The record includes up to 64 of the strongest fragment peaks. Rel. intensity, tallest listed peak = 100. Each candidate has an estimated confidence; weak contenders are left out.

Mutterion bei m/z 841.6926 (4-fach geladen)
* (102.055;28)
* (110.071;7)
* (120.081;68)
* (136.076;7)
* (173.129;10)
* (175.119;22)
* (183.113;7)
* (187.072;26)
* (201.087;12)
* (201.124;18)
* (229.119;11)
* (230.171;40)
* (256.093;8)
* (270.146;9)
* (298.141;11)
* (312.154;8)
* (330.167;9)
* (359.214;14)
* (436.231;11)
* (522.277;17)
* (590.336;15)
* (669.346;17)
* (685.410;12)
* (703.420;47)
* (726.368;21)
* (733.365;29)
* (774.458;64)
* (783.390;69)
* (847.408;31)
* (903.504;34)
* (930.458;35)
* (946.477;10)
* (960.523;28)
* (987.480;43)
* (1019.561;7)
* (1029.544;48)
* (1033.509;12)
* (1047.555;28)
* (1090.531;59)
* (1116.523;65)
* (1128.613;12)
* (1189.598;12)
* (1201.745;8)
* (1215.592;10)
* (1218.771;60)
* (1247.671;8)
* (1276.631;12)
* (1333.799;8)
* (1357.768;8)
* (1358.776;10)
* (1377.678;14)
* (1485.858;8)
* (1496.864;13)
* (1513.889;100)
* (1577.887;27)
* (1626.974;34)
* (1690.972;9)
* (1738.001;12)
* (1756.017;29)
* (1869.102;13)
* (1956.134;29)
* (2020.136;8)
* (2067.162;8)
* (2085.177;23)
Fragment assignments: y9-CH4SO+ 1513.889; b5+ 783.390; immonium F 120.081; b8+ 1116.523; y6+ 1218.771; b7+ 987.480; whole tag 230.171; b6+ 930.458; y10-CH4SO+ 1626.974; y11-CH4SO+ 1756.017; y13-CH4SO+ 1956.134; immonium E 102.055; y9+ 1577.887; y14-CH4SO+ 2085.177; y1+ 175.119; b4+ 726.368; b2+ 522.277; b3+ 669.346; b1+ 359.214; y12-CH4SO+ 1869.102; b9+ 1215.592; internal ESI 330.167; y10+ 1690.972; internal ESI-H2O 312.154; y13+ 2020.136; y6-NH3+ 1201.745; y7+ 1333.799; immonium Y 136.076
Match: [TMT6plex]-EYFGGFGEVESIELPM[Oxidation]DNK[TMT6plex]TNK[TMT6plex]R
ID confidence: 0.99
Modified residues: a TMT 6/10/11-plex tag on the N-terminus, oxidation on M16, a TMT 6/10/11-plex tag on K19 and a TMT 6/10/11-plex tag on K22; Formula: C141[13C]12H238N33[15N]3O46S; Matched intensity: 55%; Cleavages seen: 15 of 22; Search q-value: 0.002; Species: Homo sapiens; Order not shown by the fragments: S11-E13, P15-M16, N18-K22

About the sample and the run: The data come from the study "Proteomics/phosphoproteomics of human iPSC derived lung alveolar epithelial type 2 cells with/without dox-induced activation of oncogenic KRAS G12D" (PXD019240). The sample was sourced from Homo sapiens. Cleavage enzyme: trypsin. Instrument = Q Exactive HF-X. Processing: isotope clusters collapsed and converted to charge 1; other peaks left as measured.